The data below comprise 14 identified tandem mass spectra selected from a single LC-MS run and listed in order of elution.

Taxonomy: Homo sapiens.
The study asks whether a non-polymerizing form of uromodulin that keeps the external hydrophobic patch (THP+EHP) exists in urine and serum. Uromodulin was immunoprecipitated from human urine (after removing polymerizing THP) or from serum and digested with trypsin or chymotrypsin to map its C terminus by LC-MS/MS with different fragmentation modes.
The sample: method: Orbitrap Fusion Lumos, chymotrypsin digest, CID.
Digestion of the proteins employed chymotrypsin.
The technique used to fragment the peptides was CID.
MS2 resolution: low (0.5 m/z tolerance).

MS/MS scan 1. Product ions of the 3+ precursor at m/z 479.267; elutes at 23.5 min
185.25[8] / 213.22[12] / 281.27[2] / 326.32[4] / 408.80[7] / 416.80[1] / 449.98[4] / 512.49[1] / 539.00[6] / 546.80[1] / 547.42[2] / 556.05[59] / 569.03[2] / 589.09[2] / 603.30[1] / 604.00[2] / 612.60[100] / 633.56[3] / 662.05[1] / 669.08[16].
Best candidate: VLLPDGKRC[Carbamidomethyl]HQL
ID confidence: 90%
Fragment assignments: 612.60 is y10 2+, 556.05 is y9 2+, 669.08 is y11 2+, 213.22 is b2, 185.25 is a2, 408.80 is y10 3+, 449.98 is y7 2+, 326.32 is b3

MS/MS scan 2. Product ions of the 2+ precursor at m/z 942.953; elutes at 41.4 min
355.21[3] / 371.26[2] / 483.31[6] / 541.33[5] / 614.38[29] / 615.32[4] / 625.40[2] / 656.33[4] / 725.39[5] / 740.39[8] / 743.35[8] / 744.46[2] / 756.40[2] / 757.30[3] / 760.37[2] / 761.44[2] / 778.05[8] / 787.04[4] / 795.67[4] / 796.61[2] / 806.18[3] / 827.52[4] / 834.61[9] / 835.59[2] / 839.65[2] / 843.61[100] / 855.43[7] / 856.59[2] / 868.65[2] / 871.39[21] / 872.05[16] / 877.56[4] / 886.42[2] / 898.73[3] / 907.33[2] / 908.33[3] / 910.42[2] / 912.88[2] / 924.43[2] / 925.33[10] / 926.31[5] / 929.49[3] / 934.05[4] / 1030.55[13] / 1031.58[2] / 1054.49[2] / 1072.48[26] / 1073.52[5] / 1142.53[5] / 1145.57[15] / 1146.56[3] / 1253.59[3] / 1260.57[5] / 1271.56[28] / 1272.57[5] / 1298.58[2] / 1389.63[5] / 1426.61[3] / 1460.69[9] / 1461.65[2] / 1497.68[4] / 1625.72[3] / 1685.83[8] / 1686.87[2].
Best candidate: AQPKAEDDTWEPEQKL
ID confidence: 99%
Fragment assignments: 843.61 is y14 2+, 614.38 is y5, 1271.56 is b11, 1145.57 is y9, 1030.55 is y8, 834.61 is y14-H2O 2+, 1460.69 is y12, 1685.83 is y14, 740.39 is b7, 743.35 is y6, 855.43 is b8, 1272.57 is b11 13C, 725.39 is y6-H2O, 1389.63 is y11, 1142.53 is b10, 1260.57 is y10, 934.05 is precursor-H2O 2+, 1497.68 is b13, 615.32 is y5 13C, 1625.72 is b14, 1253.59 is b11-H2O, 929.49 is y7, 1146.56 is y9 13C, 1461.65 is y12 13C, 856.59 is b8 13C, 1686.87 is y14 13C, 625.40 is b6, 1031.58 is y8 13C, 744.46 is y6 13C, 371.26 is y3-NH3

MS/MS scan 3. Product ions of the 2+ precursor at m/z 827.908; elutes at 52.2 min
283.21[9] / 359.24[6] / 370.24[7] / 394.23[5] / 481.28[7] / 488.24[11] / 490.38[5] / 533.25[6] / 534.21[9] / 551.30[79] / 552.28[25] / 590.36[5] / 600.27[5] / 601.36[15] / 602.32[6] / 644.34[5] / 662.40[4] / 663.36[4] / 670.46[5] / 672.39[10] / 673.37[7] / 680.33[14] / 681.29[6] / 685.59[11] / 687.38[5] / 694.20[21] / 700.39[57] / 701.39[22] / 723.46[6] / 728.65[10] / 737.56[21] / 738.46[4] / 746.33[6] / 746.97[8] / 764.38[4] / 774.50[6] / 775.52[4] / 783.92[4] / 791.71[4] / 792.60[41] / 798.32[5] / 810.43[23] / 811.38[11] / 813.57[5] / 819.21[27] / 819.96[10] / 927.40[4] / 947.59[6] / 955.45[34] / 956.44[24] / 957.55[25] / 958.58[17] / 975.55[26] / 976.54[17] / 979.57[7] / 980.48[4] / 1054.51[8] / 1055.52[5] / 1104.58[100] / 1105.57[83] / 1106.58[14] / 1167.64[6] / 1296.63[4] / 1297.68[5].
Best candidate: SRDELVKFEPGQSY
ID confidence: 99%
Fragment assignments: 1104.58 is b9, 1105.57 is b9 13C, 551.30 is y5, 700.39 is b6, 955.45 is y8, 819.21 is precursor-H2O 2+, 975.55 is b8, 957.55 is b8-H2O, 552.28 is y5 13C, 956.44 is y8 13C, 810.43 is b7-H2O, 701.39 is b6 13C, 737.56 is b13 2+, 976.54 is b8 13C, 958.58 is b8-H2O 13C, 601.36 is b5, 680.33 is y6, 811.38 is b7-H2O 13C, 488.24 is b4, 672.39 is a6, 534.21 is y5-NH3, 1054.51 is y9, 533.25 is y5-H2O, 602.32 is b5 13C, 681.29 is y6 13C, 1167.64 is y10, 359.24 is b3, 947.59 is a8, 1055.52 is y9 13C, 1296.63 is y11, 662.40 is y6-H2O

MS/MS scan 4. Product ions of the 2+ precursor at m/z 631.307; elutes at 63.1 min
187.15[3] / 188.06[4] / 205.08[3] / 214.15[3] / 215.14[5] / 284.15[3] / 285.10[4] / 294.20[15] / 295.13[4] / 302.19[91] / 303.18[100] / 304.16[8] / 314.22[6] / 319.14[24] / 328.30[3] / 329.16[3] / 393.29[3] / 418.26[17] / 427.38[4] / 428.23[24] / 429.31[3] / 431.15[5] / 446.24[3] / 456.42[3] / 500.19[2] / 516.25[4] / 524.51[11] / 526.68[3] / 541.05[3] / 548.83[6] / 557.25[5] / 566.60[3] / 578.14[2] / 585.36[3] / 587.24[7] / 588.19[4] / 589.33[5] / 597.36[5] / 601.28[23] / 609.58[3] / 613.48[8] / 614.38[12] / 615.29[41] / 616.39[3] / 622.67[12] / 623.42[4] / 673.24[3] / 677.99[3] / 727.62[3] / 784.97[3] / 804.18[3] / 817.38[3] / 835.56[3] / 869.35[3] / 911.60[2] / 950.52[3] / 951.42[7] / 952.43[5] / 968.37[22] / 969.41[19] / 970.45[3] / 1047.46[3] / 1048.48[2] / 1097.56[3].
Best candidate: DVNDNDPVVKF
ID confidence: 90%
Fragment assignments: 968.37 is b9, 294.20 is y2, 524.51 is y9 2+, 951.42 is b9-NH3, 952.43 is b9-NH3 13C, 589.33 is y5, 215.14 is b2, 393.29 is y3, 1047.46 is y9, 187.15 is a2, 869.35 is b8, 950.52 is b9-H2O, 673.24 is b6, 1048.48 is y9 13C

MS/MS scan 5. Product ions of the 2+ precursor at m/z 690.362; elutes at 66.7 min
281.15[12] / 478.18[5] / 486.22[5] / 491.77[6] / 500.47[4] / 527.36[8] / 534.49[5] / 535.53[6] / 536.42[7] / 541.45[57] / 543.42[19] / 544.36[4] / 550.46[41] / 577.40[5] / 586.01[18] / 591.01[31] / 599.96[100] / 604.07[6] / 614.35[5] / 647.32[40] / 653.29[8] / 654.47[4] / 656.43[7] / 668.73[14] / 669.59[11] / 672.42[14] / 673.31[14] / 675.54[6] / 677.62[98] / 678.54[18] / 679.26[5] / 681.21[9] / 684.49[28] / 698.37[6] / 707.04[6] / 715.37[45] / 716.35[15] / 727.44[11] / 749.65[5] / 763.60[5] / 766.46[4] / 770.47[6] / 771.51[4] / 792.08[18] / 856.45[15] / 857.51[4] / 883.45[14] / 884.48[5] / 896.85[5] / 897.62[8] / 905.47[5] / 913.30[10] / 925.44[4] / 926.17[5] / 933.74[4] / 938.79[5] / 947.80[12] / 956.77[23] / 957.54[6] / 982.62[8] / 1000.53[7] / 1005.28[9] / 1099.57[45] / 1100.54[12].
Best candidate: TQRDILEGSVVY
ID confidence: 99%
Fragment assignments: 599.96 is b11 2+, 1099.57 is b10, 550.46 is b10 2+, 856.45 is b7, 281.15 is y2, 1100.54 is b10 13C, 727.44 is b6, 913.30 is b8, 681.21 is precursor-H2O 2+, 982.62 is b9-H2O, 653.29 is y6, 1000.53 is b9, 614.35 is b5, 857.51 is b7 13C, 766.46 is y7, 654.47 is y6 13C

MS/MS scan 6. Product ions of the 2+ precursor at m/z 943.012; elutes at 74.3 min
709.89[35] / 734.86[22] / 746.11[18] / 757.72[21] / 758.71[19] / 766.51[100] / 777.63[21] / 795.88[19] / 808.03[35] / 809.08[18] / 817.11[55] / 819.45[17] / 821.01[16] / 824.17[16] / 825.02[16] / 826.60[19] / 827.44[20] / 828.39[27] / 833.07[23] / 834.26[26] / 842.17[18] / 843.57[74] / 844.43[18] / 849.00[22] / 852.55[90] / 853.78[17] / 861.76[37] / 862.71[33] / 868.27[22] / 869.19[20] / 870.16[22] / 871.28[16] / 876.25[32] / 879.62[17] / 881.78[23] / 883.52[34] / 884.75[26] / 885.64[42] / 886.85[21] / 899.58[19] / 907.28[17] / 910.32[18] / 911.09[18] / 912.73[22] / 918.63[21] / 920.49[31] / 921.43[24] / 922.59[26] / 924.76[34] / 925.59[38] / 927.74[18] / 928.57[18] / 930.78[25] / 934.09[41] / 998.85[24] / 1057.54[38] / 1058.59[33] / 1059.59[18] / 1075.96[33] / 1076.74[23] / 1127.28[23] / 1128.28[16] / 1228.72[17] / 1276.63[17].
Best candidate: LGEKASAGLLGAHAAAITAY
ID confidence: 90%
Fragment assignments: 817.11 is b18 2+ or y8, 934.09 is precursor-H2O 2+, 1058.59 is y11, 922.59 is b10-H2O, 827.44 is b9, 1059.59 is y11 13C, 1228.72 is y13, 1276.63 is b14

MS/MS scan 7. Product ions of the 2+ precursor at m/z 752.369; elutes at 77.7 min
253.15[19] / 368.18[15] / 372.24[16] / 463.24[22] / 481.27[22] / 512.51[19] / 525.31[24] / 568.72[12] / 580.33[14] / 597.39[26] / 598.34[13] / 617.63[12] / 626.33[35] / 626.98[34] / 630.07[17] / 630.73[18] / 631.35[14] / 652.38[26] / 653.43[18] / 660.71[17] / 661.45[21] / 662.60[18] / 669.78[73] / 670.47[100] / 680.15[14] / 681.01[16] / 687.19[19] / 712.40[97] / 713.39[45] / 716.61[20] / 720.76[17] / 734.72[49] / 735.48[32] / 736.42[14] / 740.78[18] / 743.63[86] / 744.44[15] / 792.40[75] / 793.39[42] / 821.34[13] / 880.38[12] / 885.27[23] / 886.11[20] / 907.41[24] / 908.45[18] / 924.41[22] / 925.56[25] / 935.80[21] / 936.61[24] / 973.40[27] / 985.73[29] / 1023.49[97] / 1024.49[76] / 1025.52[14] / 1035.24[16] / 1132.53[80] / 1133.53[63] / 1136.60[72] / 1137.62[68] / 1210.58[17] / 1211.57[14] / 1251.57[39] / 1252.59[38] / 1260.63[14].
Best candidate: GSVKPQDPDVLDSF
ID confidence: 99%
Fragment assignments: 1023.49 is b10, 712.40 is b7, 743.63 is precursor-H2O 2+, 1132.53 is y10, 1024.49 is b10 13C, 792.40 is y7, 1136.60 is b11, 1133.53 is y10 13C, 713.39 is b7 13C, 793.39 is y7 13C, 1251.57 is b12, 1252.59 is b12 13C, 626.33 is b12 2+, 597.39 is b6, 907.41 is y8, 924.41 is b9, 463.24 is y4-H2O, 481.27 is y4, 253.15 is y2, 630.73 is y11 2+, 908.45 is y8 13C, 372.24 is b4, 368.18 is y3, 1260.63 is y11, 580.33 is y5 or b6-NH3, 598.34 is b6 13C

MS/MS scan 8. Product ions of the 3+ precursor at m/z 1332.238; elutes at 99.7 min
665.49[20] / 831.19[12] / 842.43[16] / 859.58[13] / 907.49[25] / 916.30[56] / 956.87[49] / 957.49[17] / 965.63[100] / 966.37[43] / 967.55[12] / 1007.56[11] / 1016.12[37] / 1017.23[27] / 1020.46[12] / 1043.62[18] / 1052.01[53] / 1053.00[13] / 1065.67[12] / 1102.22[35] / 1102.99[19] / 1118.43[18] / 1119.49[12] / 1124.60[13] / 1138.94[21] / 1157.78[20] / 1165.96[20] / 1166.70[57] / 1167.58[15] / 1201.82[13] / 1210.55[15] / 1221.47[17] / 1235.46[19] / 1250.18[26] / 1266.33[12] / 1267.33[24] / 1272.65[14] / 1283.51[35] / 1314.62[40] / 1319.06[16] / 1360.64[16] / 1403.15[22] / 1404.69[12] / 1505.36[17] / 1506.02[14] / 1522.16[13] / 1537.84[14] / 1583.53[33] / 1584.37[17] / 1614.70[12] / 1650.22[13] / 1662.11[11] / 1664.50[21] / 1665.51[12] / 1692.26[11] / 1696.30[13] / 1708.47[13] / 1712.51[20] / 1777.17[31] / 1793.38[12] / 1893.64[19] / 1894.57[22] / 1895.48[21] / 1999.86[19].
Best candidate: C[Carbamidomethyl]KKC[Carbamidomethyl]DPTEVELDNQIVTATQSNIC[Carbamidomethyl]DEDSATETC[Carbamidomethyl]Y
ID confidence: 90%
Fragment assignments: 965.63 is b16 2+, 916.30 is b15 2+, 1314.62 is b23-H2O 2+ or b23-NH3 2+, 1016.12 is b17 2+, 1102.22 is b19 2+, 1777.17 is b31 2+, 1403.15 is b24 2+, 1894.57 is y16 13C, 1664.50 is y14, 1712.51 is b30 2+, 1165.96 is b20 2+, 1893.64 is y16, 1118.43 is b9, 1360.64 is b11, 859.58 is b14 2+, 1665.51 is y14 13C, 1119.49 is b9 13C, 831.19 is y7, 1662.11 is b29 2+

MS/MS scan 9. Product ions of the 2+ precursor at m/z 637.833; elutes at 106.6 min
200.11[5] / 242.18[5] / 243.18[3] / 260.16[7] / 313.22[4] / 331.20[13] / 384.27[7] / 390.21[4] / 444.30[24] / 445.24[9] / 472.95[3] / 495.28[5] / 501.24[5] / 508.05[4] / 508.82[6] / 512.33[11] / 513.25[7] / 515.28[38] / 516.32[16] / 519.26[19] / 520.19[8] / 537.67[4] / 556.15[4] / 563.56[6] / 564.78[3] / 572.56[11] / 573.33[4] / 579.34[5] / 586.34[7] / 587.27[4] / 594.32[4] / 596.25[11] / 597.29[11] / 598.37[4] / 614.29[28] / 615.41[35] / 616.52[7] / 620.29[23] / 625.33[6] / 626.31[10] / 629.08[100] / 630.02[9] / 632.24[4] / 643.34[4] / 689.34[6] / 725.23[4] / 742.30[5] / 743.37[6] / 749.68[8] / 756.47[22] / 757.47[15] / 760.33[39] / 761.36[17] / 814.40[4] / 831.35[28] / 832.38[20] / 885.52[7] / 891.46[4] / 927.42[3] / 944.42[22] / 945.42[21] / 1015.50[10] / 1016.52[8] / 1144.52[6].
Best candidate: SSSQELGAALAQL
ID confidence: 99%
Fragment assignments: 629.08 is precursor-H2O 2+, 760.33 is b8, 515.28 is y5, 831.35 is b9, 614.29 is b6-H2O, 444.30 is y4, 944.42 is b10, 756.47 is y8, 519.26 is b5, 761.36 is b8 13C, 516.32 is y5 13C, 331.20 is y3, 1015.50 is b11, 626.31 is y7-NH3, 445.24 is y4 13C, 520.19 is b5 13C, 1016.52 is b11 13C, 586.34 is y6, 885.52 is y9, 260.16 is y2, 743.37 is b8-NH3, 625.33 is y7-H2O, 689.34 is b7, 501.24 is b5-H2O, 242.18 is y2-H2O, 742.30 is b8-H2O, 632.24 is b6, 390.21 is b4, 814.40 is b9-NH3, 313.22 is y3-H2O, 643.34 is y7, 927.42 is b10-NH3

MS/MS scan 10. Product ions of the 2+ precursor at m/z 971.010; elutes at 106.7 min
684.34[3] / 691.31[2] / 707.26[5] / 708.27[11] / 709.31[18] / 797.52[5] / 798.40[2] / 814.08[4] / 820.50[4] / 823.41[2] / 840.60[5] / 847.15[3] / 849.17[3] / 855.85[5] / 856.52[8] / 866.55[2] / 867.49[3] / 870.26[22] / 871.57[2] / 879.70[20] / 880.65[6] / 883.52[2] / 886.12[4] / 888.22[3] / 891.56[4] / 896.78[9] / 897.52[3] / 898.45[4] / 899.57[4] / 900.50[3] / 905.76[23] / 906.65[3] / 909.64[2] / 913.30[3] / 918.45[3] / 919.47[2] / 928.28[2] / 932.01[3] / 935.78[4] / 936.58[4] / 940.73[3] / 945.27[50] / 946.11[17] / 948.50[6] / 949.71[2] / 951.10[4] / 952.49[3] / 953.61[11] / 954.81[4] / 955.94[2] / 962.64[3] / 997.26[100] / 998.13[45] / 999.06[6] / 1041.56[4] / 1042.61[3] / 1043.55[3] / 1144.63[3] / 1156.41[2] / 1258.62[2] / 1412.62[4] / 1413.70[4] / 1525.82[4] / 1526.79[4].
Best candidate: MAPREVLTGNDEVIGQVL
ID confidence: 99%
Fragment assignments: 905.76 is y17 2+ or b17 2+, 870.26 is y16 2+, 896.78 is y17-H2O 2+ or b17-H2O 2+, 797.52 is b7, 1526.79 is b14 13C, 898.45 is b8, 1525.82 is b14, 1412.62 is b13, 1413.70 is b13 13C, 1144.63 is y11, 684.34 is b6, 1043.55 is y10, 798.40 is b7 13C

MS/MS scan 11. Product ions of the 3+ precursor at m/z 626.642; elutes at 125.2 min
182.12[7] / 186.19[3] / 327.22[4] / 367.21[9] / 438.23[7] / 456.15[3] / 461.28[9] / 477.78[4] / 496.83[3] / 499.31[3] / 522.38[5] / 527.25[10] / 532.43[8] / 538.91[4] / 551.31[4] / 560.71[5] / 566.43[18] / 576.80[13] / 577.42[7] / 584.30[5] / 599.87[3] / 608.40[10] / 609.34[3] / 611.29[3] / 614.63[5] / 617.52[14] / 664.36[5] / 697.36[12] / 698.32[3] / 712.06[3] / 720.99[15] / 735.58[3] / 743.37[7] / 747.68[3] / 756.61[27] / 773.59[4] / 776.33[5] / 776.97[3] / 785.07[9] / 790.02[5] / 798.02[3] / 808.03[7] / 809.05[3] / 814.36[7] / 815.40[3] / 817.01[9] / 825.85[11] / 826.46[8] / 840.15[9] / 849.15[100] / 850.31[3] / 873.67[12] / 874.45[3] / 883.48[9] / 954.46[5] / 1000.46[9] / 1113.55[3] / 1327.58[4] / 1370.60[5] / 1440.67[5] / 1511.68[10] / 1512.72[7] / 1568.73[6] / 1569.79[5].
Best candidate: NLVEQLGEADEELAGKY
ID confidence: 99%
Fragment assignments: 849.15 is b16 2+, 756.61 is b14 2+, 720.99 is b13 2+, 873.67 is y16-H2O 2+, 697.36 is b6, 825.85 is y15 2+, 1511.68 is b14, 883.48 is b8, 367.21 is y3, 785.07 is b15 2+, 840.15 is b16-H2O 2+, 817.01 is y15-H2O 2+, 1512.72 is b14 13C, 182.12 is y1, 1568.73 is b15, 954.46 is b9, 1569.79 is b15 13C, 664.36 is b12 2+, 1440.67 is b13, 584.30 is b5, 477.78 is b9 2+, 327.22 is b3, 551.31 is y5, 1327.58 is b12, 599.87 is b11 2+, 698.32 is b6 13C, 456.15 is b4

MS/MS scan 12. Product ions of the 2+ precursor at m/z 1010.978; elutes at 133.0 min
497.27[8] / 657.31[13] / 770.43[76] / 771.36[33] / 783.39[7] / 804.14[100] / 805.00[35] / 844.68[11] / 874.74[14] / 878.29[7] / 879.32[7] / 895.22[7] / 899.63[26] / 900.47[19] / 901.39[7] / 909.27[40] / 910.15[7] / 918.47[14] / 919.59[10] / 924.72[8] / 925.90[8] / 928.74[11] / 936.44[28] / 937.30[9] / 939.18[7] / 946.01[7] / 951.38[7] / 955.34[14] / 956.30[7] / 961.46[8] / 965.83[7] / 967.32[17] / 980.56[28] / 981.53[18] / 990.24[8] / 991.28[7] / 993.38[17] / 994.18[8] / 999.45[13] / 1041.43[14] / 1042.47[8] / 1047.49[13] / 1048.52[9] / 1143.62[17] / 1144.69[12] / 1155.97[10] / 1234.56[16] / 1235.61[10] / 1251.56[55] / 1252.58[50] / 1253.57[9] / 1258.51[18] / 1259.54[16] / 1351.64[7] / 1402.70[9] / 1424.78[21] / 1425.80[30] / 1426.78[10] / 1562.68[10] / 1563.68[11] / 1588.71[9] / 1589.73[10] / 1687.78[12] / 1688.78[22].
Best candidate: LC[Carbamidomethyl]GKPDVPIYDGSWVEW
ID confidence: 99%
Fragment assignments: 770.43 is b7, 1251.56 is y10, 1252.58 is y10 13C, 909.27 is b16 2+, 771.36 is b7 13C, 980.56 is b9, 1258.51 is b11, 981.53 is b9 13C, 1143.62 is b10, 1259.54 is b11 13C, 1041.43 is y8, 1144.69 is b10 13C, 1687.78 is b15, 1563.68 is y13 13C, 1562.68 is y13, 1589.73 is b14 13C, 1588.71 is b14, 1402.70 is b13, 1042.47 is y8 13C, 878.29 is y7

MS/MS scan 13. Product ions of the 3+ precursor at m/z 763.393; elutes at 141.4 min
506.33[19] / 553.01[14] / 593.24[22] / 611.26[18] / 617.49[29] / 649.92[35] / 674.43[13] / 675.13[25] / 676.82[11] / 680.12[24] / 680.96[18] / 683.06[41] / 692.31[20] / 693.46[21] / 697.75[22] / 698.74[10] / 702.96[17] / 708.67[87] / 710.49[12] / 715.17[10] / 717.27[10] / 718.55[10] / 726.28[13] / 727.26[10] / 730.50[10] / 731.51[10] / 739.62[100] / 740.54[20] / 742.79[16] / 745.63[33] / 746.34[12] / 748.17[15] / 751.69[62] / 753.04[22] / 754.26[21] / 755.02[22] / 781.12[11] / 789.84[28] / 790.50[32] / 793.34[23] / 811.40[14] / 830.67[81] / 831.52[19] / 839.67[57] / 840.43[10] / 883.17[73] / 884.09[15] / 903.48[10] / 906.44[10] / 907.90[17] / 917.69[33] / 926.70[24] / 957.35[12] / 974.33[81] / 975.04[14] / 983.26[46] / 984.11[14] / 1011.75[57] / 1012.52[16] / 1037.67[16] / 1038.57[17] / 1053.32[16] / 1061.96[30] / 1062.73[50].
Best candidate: SGPREHIVDLEMLTVSSIGTF
ID confidence: 99%
Fragment assignments: 739.62 is b13 2+, 708.67 is b20 3+, 883.17 is b16 2+, 1011.75 is b19 2+, 839.67 is b15 2+, 983.26 is b18 2+, 683.06 is b12 2+, 1061.96 is b20 2+, 617.49 is b11 2+, 789.84 is b14 2+, 926.70 is b17 2+, 611.26 is y6, 811.40 is y8, 553.01 is b10 2+, 710.49 is y7

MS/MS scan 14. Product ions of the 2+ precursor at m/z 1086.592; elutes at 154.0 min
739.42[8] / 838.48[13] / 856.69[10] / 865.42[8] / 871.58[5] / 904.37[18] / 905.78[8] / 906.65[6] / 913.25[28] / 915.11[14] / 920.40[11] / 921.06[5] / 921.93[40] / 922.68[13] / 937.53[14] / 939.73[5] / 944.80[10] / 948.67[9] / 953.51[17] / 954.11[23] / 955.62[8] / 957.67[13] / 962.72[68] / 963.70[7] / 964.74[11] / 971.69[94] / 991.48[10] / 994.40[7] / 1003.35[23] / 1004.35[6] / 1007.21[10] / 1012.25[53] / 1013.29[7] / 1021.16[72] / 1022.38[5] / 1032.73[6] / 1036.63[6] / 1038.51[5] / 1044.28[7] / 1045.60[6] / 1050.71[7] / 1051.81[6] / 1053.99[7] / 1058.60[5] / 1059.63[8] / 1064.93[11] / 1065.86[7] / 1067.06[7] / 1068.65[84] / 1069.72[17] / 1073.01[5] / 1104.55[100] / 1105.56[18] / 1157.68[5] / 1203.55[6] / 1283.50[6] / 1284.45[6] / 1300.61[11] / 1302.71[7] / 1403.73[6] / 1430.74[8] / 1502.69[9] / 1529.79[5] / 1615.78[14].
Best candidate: TTSTIDRESLPSDVINLVVL
ID confidence: 99%
Fragment assignments: 1104.55 is b10, 971.69 is y9 or b18 2+, 1068.65 is y10, 1021.16 is b19 2+, 921.93 is b17 2+, 904.37 is b8, 1105.56 is b10 13C, 1069.72 is y10 13C, 953.51 is y9-H2O, 1615.78 is b15, 991.48 is b9, 1502.69 is b14, 1050.71 is y10-H2O, 1403.73 is b13